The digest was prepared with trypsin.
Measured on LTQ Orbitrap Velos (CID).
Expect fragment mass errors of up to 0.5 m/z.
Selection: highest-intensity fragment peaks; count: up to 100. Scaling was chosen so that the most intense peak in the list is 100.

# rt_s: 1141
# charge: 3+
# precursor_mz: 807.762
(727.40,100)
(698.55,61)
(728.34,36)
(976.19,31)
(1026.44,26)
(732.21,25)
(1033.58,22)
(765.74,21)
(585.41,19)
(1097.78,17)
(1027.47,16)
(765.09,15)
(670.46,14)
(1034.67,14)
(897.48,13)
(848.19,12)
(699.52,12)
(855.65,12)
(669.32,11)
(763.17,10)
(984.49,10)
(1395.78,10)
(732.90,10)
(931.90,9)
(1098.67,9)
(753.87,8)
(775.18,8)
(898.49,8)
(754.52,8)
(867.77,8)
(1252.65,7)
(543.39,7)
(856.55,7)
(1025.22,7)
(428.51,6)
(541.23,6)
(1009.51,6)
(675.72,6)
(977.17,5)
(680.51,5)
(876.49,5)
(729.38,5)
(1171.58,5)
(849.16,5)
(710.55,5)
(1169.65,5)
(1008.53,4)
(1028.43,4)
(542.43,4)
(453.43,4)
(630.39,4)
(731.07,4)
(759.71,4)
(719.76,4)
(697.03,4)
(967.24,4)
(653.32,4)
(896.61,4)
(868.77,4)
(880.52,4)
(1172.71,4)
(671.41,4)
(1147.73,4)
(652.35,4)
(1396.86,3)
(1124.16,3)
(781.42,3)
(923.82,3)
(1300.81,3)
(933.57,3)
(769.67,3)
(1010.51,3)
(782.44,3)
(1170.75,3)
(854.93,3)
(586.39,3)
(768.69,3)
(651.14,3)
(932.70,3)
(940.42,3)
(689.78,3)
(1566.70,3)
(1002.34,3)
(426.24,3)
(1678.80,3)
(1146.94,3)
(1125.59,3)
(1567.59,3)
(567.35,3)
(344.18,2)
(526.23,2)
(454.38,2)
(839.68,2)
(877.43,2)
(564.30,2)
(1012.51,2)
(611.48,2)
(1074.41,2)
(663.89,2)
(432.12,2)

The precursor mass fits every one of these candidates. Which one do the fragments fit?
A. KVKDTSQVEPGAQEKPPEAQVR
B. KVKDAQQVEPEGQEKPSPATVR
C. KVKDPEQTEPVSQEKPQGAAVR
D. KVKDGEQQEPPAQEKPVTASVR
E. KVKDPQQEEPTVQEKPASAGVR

Best fit: B
Per candidate, the matched b and y ions number 12 for A, 28 for B, 11 for C, 10 for D and 11 for E.

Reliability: confident
Assignments: 727.40 -> y7 | 698.55 -> y13²⁺ | 728.34 -> y7+i | 976.19 -> y18²⁺ | 1026.44 -> b9 | 732.21 -> y20³⁺ | 1033.58 -> y19²⁺ | 585.41 -> y11²⁺ | 1097.78 -> y20²⁺ | 1027.47 -> b9+i | 765.09 -> y21³⁺ | 670.46 -> b6 | 897.48 -> b8 | 848.19 -> b15²⁺ | 855.65 -> y8 | 763.17 -> y14²⁺ | 984.49 -> y9 | 1395.78 -> y13 | 753.87 -> y14-H2O²⁺ | 898.49 -> b8+i | 1252.65 -> b11 | 543.39 -> y5 | 856.55 -> y8+i | 1009.51 -> b9-NH3 | 876.49 -> y16²⁺ | 1169.65 -> y11 | 1008.53 -> b9-H2O | 630.39 -> y6 | 896.61 -> b16²⁺ | 880.52 -> b8-NH3 | 671.41 -> b6+i | 652.35 -> b6-H2O | 1396.86 -> y13+i | 1124.16 -> b21²⁺ | 781.42 -> b7-NH3 | 1010.51 -> b9-NH3+i | 1170.75 -> y11+i | 1566.70 -> b14 | 1567.59 -> b14+i